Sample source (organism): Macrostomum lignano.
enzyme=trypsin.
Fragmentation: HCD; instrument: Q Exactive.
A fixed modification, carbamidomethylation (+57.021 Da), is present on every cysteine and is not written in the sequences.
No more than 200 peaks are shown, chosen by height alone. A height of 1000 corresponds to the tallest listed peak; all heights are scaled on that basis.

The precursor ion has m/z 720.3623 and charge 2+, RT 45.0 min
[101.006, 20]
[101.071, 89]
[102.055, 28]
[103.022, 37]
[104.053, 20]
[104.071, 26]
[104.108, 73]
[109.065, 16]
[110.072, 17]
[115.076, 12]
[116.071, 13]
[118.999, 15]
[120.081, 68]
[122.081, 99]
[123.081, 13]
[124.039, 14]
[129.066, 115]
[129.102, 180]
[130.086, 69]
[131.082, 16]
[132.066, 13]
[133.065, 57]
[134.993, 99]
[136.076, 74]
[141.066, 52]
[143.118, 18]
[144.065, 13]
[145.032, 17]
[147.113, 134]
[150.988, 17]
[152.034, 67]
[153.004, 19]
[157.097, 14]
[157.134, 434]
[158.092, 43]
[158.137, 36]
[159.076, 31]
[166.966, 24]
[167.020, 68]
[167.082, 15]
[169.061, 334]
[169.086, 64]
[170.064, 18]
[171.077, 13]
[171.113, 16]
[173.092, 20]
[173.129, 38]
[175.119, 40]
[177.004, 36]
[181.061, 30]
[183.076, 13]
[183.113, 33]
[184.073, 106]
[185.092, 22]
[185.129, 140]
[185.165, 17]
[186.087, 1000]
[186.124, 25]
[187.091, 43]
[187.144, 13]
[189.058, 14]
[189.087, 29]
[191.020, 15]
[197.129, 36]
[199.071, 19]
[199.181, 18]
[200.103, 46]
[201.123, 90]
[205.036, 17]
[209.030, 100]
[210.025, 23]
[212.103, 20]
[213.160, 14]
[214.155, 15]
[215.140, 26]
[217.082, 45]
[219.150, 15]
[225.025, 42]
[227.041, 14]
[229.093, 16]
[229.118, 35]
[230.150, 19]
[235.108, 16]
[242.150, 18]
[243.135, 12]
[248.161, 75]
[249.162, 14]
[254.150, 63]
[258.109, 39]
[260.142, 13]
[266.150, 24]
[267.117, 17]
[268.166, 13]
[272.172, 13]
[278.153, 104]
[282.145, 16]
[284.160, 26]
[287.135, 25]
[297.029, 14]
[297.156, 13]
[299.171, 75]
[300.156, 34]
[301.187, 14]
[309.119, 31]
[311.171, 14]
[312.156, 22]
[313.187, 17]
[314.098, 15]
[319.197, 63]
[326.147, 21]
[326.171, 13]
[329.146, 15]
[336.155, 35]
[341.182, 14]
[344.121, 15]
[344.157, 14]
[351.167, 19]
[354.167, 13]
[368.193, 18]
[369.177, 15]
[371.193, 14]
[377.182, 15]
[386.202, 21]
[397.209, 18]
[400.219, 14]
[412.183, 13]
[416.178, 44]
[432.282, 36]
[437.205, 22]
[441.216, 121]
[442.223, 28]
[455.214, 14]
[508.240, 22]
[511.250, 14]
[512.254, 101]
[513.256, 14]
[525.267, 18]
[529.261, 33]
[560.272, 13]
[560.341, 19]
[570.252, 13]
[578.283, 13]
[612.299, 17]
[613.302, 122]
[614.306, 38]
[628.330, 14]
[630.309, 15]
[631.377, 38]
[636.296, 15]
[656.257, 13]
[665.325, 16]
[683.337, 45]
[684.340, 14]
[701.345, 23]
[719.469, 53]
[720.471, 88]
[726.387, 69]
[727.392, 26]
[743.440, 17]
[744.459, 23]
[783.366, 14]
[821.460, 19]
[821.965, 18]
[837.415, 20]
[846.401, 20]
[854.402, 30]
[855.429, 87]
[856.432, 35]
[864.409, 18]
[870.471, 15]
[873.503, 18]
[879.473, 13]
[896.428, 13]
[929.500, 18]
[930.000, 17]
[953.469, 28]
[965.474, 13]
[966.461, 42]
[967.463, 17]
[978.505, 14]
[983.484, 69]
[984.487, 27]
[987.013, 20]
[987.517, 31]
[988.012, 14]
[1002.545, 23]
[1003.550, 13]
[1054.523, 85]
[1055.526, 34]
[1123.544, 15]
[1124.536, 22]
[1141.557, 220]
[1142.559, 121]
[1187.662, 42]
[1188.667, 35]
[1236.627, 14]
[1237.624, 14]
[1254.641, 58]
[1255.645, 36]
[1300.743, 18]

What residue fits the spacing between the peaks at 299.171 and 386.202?
With a residue mass of 87.032, serine (S) matches the gap of 87.031.

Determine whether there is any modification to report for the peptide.
No, none to report.

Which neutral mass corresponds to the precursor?
With 1.00728 as the proton mass, (m/z − 1.00728) × 2 = 1438.710 Da.

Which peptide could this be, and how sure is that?
GQISAQELTAYMK (99%)

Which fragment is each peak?
186.087 → b2
169.061 → b2-NH3
1141.557 → y10
129.102 → y1-H2O
147.113 → y1
613.302 → y5
1142.559 → y10 isotope
441.216 → y3
278.153 → y2
512.254 → y4
201.123 → int(IS)
101.071 → immonium Q
855.429 → y7
1054.523 → y9
299.171 → b3
136.076 → immonium Y
130.086 → y1-NH3
726.387 → y6
983.484 → y8
1254.641 → y11
141.066 → int(SA-H2O)
200.103 → int(AQ)
683.337 → y12-NH3^2
416.178 → int(SAQE)
187.091 → b2 isotope
158.092 → a2
966.461 → y8-NH3
258.109 → int(QE)
614.306 → y5 isotope
173.129 → int(IS-CO)
197.129 → int(LT-H2O)
1255.645 → y11 isotope
856.432 → y7 isotope
336.155 → int(TAY)
1055.526 → y9 isotope
183.113 → int(IS-H2O)
159.076 → int(SA)
442.223 → y3 isotope
102.055 → immonium E
984.487 → y8 isotope
727.392 → y6 isotope
215.140 → int(LT)
287.135 → int(SAQ)
1124.536 → y10-NH3
386.202 → b4
104.053 → immonium M
173.092 → int(TA)
837.415 → y7-H2O
368.193 → b4-H2O
242.150 → int(QI)
170.064 → b2-NH3 isotope
967.463 → y8-NH3 isotope
235.108 → int(AY)
131.082 → int(SA-CO)
282.145 → b3-NH3
1123.544 → y10-H2O
329.146 → int(AQE)
369.177 → b4-NH3
214.155 → int(QI-CO)
371.193 → int(QEL)
1236.627 → y11-H2O
400.219 → int(QISA)
1237.624 → y11-H2O isotope
513.256 → y4 isotope
965.474 → y8-H2O
260.142 → y2-H2O
187.144 → int(LT-CO)
243.135 → int(EL)
Probable second peptide in the scan: ALDTDGNGLLGKEEIAQLATK, charge 3, m/z 719.72; its peaks: b2 185.129, y2 248.161, b3 300.156, y3 319.197, y4 432.282, y5 560.341, y6 631.377, y7 744.459, y8 873.503, y9 1002.545, y11 1187.662, y12 1300.743